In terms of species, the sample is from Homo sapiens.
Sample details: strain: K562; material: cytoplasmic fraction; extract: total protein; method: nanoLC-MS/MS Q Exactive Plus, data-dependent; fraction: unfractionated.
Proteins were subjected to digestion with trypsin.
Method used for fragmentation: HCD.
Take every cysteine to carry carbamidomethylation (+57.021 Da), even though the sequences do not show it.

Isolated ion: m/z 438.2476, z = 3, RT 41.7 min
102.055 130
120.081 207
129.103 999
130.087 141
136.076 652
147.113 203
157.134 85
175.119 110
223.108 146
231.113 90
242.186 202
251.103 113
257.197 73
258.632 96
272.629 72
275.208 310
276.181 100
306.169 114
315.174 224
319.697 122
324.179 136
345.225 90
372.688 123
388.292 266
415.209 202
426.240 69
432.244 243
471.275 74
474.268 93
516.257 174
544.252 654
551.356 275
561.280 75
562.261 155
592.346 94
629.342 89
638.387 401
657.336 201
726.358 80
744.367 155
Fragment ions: y1 = 147.113, y2 = 275.208, y3 = 388.292, y4 = 551.356, y4++ = 276.181, y5 = 638.387, y5++ = 319.697, y9++ = 592.346, b4 = 562.261, y1-H2O = 129.103, y1-NH3 = 130.087, y2-H2O = 257.197, b3-H2O = 415.209, b4-H2O = 544.252, b4-H2O++ = 272.629, b5-H2O = 657.336, b6-H2O = 744.367, b6-H2O++ = 372.688, a1 = 102.055, p-H2O+++ = 432.244, int SY-CO = 223.108, int LK = 242.186, int SY = 251.103, imm. F = 120.081, imm. Y = 136.076
Interpretation: EFREISYLKK
Probability: 99%
Modifications: none
Calculated monoisotopic mass: 1311.7187 Da
Precursor error: +1.7 ppm
Share of listed intensity explained: 80%
Cleavages seen: 7 of 9
Protein: Poly [ADP-ribose] polymerase 1 (PARP1, P09874)
Neutral mass: 1311.721 Da
Stretches of unproven order: F2-E4